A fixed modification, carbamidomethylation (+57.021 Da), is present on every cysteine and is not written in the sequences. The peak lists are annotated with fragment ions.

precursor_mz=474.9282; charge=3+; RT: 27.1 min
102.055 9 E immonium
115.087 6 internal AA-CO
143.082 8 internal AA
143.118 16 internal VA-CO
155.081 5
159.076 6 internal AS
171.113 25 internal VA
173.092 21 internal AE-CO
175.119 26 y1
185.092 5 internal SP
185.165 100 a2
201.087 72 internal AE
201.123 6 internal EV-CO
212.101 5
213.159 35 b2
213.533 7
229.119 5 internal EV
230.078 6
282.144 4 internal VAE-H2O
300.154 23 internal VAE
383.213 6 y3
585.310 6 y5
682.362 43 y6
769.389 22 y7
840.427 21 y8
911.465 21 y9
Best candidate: LVAEVAASPTTHAR (almost certain, 99%)
Calculated monoisotopic mass: 1421.7627 Da
Precursor error: +0.1 ppm
Matched intensity: 95%
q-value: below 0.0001
Measured neutral mass: 1421.763 Da

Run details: The specimen is from Microbacterium sp. LEw-1055. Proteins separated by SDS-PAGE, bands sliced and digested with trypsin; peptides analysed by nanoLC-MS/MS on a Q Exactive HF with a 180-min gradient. Conditions of this sample: strain: Viu22. The peptides result from digestion with trypsin. The data come from Q Exactive HF.